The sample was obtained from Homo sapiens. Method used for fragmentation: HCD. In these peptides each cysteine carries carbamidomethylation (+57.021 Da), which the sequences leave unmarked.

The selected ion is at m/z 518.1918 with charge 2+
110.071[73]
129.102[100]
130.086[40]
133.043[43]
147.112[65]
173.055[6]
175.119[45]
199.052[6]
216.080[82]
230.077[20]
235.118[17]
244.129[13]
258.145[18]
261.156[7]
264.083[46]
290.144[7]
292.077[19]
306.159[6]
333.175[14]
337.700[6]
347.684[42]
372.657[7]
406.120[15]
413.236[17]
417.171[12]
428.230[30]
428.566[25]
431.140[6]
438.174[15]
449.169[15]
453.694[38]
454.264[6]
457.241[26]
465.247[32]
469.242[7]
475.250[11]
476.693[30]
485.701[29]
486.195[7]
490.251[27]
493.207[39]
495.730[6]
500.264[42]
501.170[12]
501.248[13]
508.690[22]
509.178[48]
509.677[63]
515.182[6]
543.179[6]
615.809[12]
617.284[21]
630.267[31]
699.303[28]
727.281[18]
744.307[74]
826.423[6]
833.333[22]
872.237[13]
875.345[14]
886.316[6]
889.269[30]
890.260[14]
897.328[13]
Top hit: CMNHCGEK
ID confidence: confident, 99%
Other possibilities: nothing close
Mods: only the fixed ones | Precursor mass error: -4.0 ppm | Protein: ADP-ribosylation factor-binding protein GGA2 (GGA2, Q9UJY4) | Position in protein: 89-96 | Organism: Homo sapiens | Observed mass: 1034.369 Da | Residues whose order the peaks leave open: G6-E7
What each peak is:
110.071[73] (imm H)
129.102[100] (y1-H2O)
130.086[40] (y1-NH3)
133.043[43] (a1)
147.112[65] (y1)
173.055[6] (none)
175.119[45] (none)
199.052[6] (none)
216.080[82] (none)
230.077[20] (none)
235.118[17] (none)
244.129[13] (none)
258.145[18] (y2-H2O)
261.156[7] (none)
264.083[46] (a2)
290.144[7] (none)
292.077[19] (b2)
306.159[6] (none)
333.175[14] (y3)
337.700[6] (none)
347.684[42] (none)
372.657[7] (y6 2+)
406.120[15] (b3)
413.236[17] (none)
417.171[12] (none)
428.230[30] (none)
428.566[25] (none)
431.140[6] (none)
438.174[15] (y7 2+)
449.169[15] (none)
453.694[38] (none)
454.264[6] (none)
457.241[26] (none)
465.247[32] (none)
469.242[7] (none)
475.250[11] (none)
476.693[30] (none)
485.701[29] (none)
486.195[7] (none)
490.251[27] (none)
493.207[39] (y4)
495.730[6] (none)
500.264[42] (none)
501.170[12] (none)
501.248[13] (none)
508.690[22] (none)
509.178[48] (none)
509.677[63] (parent-NH3 2+)
515.182[6] (a4)
543.179[6] (b4)
615.809[12] (none)
617.284[21] (none)
630.267[31] (y5)
699.303[28] (none)
727.281[18] (y6-NH3)
744.307[74] (y6)
826.423[6] (none)
833.333[22] (none)
872.237[13] (b7-NH3)
875.345[14] (y7)
886.316[6] (none)
889.269[30] (b7)
890.260[14] (none)
897.328[13] (none)